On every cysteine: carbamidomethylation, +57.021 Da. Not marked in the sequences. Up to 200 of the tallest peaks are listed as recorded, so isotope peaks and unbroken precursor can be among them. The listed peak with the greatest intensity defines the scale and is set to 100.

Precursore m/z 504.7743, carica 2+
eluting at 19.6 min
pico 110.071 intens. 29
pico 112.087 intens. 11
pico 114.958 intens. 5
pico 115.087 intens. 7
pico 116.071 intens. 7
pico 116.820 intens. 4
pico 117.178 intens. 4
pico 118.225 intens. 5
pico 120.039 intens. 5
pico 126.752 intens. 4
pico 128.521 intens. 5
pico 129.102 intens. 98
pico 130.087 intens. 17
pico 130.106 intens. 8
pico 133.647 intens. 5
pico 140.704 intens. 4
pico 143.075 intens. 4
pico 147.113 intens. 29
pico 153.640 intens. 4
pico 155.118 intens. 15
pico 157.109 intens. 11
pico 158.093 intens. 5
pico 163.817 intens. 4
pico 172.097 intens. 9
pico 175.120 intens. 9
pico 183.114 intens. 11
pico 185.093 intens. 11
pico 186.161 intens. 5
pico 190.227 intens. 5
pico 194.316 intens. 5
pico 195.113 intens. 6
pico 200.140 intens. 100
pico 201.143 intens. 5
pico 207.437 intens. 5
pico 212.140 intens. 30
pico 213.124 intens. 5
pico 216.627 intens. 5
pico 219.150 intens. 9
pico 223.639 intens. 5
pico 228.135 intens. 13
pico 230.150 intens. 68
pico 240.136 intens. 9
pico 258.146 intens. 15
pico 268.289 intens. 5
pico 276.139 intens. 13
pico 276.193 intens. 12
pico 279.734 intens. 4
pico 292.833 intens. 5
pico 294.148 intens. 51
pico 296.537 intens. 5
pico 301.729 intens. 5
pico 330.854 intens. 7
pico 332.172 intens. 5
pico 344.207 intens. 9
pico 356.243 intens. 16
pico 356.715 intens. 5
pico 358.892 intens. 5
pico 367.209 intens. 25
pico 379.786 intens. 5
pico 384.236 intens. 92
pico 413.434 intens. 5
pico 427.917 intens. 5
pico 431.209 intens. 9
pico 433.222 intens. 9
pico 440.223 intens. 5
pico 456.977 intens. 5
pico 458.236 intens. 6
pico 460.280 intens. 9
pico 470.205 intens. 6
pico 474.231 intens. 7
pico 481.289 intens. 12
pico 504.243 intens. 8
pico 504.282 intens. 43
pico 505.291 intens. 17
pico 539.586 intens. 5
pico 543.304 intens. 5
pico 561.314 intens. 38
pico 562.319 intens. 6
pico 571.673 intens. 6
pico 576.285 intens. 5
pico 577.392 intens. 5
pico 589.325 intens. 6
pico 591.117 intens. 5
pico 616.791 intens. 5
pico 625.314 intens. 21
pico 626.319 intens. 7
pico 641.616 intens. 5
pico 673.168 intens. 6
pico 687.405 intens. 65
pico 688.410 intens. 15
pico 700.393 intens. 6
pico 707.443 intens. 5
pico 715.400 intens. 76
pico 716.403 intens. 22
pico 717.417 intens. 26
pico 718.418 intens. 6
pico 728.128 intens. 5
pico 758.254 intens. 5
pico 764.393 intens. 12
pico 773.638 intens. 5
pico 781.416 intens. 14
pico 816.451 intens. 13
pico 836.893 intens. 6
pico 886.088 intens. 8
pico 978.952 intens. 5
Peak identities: 147.113 y1+, 294.148 y2+, 431.209 y3+, 625.314 y5+, 781.416 y6+, 228.135 b2+, 384.236 b3+, 481.289 b4+, 715.400 b6+, 129.102 y1-H2O+, 130.087 y1-NH3+, 230.150 y2-CH4SO+, 276.139 y2-H2O+, 717.417 y6-CH4SO+, 764.393 y6-NH3+, 367.209 b3-NH3+, 561.314 b5-NH3+, 200.140 a2+, 356.243 a3+, 687.405 a6+, 195.113 int(PP), 332.172 int(PPH), 110.071 H immonium, 112.087 R-NH3 immonium, 130.106 y1-H2O+ iso1, 201.143 a2+ iso1, 562.319 b5-NH3+ iso1, 626.319 y5+ iso1, 688.410 a6+ iso1, 716.403 b6+ iso1, 718.418 y6-CH4SO+ iso1
Call: NIRPPHM(+15.99)K (0.99)
PTMs: oxidation on M7; Calculated mass: 1007.5335 Da; From protein: Cocaine esterase (CES2, O00748); Protein positions: 447-454; Taxon: Homo sapiens; Observed mass: 1007.534 Da

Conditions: In terms of species, the sample is from Homo sapiens. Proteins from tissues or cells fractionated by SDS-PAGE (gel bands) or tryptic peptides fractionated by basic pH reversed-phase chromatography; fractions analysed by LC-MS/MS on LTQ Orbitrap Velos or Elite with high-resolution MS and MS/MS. Sample details: clinical group: histologically normal; time: adult; material: liver; extract: basic reversed-phase peptide fractionation; method: basic reversed-phase fractionation, LTQ Orbitrap Elite; fraction: 05. The proteins underwent trypsin digestion. Peptides were fragmented with HCD.